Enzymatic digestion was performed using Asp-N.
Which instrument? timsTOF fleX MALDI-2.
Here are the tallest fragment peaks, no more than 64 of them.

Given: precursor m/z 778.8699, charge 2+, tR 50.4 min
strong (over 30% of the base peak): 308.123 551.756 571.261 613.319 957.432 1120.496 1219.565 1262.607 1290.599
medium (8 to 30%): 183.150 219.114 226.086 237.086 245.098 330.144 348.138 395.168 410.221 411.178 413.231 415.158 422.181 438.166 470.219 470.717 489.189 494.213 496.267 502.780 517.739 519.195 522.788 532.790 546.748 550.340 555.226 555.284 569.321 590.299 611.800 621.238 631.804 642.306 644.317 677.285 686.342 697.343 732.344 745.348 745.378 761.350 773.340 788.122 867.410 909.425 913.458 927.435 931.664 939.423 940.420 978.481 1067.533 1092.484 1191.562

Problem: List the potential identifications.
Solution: DQGNRTTPSYVAFT [confident, 99%]

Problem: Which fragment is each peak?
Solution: 1120.496: b10; 1290.599: b12; 1219.565: b11; 957.432: b9; 1262.607: a12; 571.261: b5; 939.423: b9-H2O; 940.420: b9-H2O iso1; 1191.562: a11; 470.219: b9-H2O++; 415.158: b4

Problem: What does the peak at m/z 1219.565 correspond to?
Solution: That's b11 at m/z 1219.565, in other words the first 11 residues (DQGNRTTPSYV), charge 1+.